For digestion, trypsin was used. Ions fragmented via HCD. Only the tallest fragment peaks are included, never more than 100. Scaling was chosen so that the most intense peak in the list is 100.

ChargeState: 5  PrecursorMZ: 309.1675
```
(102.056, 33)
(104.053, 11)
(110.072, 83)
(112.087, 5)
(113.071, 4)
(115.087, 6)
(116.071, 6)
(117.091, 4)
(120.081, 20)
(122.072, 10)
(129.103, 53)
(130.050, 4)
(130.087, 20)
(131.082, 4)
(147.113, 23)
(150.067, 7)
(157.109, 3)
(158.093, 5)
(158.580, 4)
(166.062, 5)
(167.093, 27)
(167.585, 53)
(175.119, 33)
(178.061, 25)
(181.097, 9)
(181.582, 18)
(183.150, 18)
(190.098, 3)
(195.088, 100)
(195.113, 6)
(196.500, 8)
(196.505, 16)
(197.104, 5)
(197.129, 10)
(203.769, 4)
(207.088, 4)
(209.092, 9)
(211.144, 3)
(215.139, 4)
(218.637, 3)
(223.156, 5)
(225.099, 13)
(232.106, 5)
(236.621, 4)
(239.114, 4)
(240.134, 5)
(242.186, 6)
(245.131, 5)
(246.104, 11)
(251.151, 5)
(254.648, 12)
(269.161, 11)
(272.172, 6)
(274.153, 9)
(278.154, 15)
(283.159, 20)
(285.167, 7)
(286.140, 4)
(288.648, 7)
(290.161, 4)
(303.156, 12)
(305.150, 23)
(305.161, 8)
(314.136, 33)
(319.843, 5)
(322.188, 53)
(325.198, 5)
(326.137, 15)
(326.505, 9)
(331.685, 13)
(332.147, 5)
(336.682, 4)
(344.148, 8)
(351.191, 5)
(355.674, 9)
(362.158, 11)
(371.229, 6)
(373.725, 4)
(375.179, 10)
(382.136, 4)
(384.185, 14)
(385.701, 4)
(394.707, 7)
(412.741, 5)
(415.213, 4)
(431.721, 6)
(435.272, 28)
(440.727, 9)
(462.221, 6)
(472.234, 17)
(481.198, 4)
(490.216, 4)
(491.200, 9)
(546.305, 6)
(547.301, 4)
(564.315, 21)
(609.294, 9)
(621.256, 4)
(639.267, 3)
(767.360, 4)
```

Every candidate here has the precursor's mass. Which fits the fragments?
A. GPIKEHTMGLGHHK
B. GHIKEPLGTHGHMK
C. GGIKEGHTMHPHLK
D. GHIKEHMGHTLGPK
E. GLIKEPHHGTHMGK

(B)
A count of matched b and y ions gives 3 for A, 17 for B, 1 for C, 5 for D and 5 for E.

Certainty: firm
Annotated peaks:
y1+ +K	147.113
y2+ +M	278.154
y3+ +H	415.213
y4+ +G	472.234
y4++	236.621
y5+ +H	609.294
y5++	305.150
y5+++	203.769
y6++ +T	355.674
y7+ +G	767.360
y7++	384.185
y8++ +L	440.727
y9+++ +P	326.505
b2+ +GH	195.088
b4++ +IK	218.637
b5++ +E	283.159
b6++ +P	331.685
y1-H2O+	129.103
y1-NH3+	130.087
y7-H2O++	375.179
y8-H2O++	431.721
b3-H2O+	290.161
b5-H2O+	547.301
b5-H2O++	274.153
a2+	167.093
internal HGH	332.147
internal IKE	371.229
imm. E	102.056
imm. M	104.053
imm. H	110.072